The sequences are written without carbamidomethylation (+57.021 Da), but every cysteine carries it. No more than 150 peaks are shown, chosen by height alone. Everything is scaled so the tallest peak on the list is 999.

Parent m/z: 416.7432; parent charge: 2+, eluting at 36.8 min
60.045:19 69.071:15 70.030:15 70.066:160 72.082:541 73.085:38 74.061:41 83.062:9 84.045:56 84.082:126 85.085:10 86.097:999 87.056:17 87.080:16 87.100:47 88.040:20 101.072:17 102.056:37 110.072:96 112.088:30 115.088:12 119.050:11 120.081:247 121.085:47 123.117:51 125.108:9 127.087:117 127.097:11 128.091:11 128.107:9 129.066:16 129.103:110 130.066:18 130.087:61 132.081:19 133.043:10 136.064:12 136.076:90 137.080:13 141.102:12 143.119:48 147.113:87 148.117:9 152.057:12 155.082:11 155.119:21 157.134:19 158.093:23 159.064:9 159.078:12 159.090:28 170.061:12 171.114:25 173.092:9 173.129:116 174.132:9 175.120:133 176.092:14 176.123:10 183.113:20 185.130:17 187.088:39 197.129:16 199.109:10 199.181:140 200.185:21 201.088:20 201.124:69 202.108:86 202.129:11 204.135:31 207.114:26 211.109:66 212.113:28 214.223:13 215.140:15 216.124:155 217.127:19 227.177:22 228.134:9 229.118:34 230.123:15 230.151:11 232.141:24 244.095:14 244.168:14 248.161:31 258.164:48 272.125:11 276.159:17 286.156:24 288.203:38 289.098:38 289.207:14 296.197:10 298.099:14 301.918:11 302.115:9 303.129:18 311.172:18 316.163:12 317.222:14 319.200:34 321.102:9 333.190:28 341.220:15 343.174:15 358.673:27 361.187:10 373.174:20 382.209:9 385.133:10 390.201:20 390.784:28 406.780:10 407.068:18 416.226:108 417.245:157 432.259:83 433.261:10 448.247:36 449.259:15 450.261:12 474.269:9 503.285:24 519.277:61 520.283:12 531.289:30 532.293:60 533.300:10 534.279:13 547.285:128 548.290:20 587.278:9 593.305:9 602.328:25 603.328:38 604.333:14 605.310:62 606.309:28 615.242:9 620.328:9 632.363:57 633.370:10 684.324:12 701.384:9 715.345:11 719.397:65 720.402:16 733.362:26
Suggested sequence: LSLAEATK - 0.99
Chemical formula: C36H65N9O13
Explained intensity: 34%
Cleavages seen: 7 of 7
Source protein: Interferon-induced GTP-binding protein Mx2 (MX2, P20592)
Organism: Homo sapiens
Measured neutral mass: 831.472 Da
Residues the ladder does not order: none
Matched peaks: 60.05 (imm. S) | 74.06 (imm. T) | 84.05 (imm. E-18) | 84.08 (imm. K-17) | 85.09 (imm. K-17 iso1) | 86.10 (imm. L/I) | 87.10 (imm. L/I iso1) | 102.06 (imm. E) | 129.10 (y(1)-18) | 130.09 (y(1)-17) | 147.11 (y(1)) | 148.12 (y(1) iso1) | 173.13 (a(2)) | 174.13 (a(2) iso1) | 183.11 (b(2)-18) | 201.12 (b(2)) | 202.13 (b(2) iso1) | 230.15 (y(2)-18) | 248.16 (y(2)) | 272.13 (internal AEA) | 296.20 (b(3)-18) | 319.20 (y(3)) | 373.17 (internal AEAT) | 448.25 (y(4)) | 519.28 (y(5)) | 520.28 (y(5) iso1) | 632.36 (y(6)) | 633.37 (y(6) iso1) | 701.38 (y(7)-18) | 719.40 (y(7)) | 720.40 (y(7) iso1)

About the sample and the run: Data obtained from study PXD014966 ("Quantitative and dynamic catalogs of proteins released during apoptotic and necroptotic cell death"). The sample originates from Homo sapiens. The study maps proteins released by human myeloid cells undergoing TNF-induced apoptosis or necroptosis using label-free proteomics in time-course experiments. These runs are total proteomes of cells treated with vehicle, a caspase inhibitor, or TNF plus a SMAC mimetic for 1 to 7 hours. Sample details: time: 7 h; method: label-free. Peptides were generated by digestion with trypsin. Spectra were acquired by HCD fragmentation.